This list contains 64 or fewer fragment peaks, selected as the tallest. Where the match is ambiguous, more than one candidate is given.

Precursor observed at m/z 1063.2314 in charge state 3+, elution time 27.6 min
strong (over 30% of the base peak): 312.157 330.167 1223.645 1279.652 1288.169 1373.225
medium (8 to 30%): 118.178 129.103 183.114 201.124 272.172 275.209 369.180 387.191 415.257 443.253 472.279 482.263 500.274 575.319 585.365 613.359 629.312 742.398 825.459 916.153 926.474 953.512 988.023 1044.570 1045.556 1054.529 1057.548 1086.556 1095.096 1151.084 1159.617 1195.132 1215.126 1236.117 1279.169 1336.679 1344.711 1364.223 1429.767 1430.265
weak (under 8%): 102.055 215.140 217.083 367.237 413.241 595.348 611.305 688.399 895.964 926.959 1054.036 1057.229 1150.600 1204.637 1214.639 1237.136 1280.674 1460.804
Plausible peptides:
* LSEIGIEGAETIAINTDKQHLEHINADKK (confident)
Molecular formula: C137H227N39O48 | Theoretical neutral mass: 3186.6521 Da | Mass error: +6.4 ppm | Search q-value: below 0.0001 | Organism: Methanococcus maripaludis | Measured neutral mass: 3186.672 Da | Order taken from the database: L1-S2, A13-I14, N15-D17, K18-Q19, H20-E22, A26-D27
Peak annotations:
mz,ion
1288.169,y(23)²⁺
1373.225,y(25)²⁺
1223.645,y(22)²⁺
330.167,b(3)
312.157,b(3)-H2O
1279.652,y(23)-NH3²⁺
1430.265,y(26)²⁺ M+1
500.274,b(5)
482.263,b(5)-H2O
1279.169,y(23)-H2O²⁺
1159.617,y(20)²⁺
1095.096,y(19)²⁺
988.023,y(17)²⁺
1344.711,y(24)²⁺
415.257,a(4)
1195.132,y(21)²⁺
387.191,internal-SEIG
201.124,b(2)
443.253,b(4)
183.114,b(2)-H2O
1057.548,prec-NH3³⁺
1215.126,y(22)-NH3²⁺
275.209,y(2)
1429.767,y(26)²⁺
953.512,y(26)³⁺
575.319,y(5)
825.459,y(7)
472.279,a(5)
585.365,a(6)
613.359,b(6)
1044.570,y(18)²⁺
1364.223,b(25)²⁺
129.103,y(1)-H2O
742.398,b(7)
1214.639,y(22)-H2O²⁺
413.241,y(7)²⁺
895.964,y(15)²⁺
1150.600,y(20)-H2O²⁺
102.055,imm(E)
1460.804,y(12)
217.083,internal-SE
595.348,b(6)-H2O
215.140,internal-TI
1204.637,y(10)
1057.229,prec-H2O³⁺
688.399,y(6)

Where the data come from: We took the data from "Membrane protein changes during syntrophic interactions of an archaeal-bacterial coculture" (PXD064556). Organisms in this study: Nitratidesulfovibrio vulgaris str. Hildenborough and Methanococcus maripaludis S2. The sample: material: whole cells; medium: CCMA medium, anaerobic, 37 °C; time: stationary phase. Proteins were digested with trypsin. Mass spectrometer Orbitrap Exploris 480, fragmentation HCD.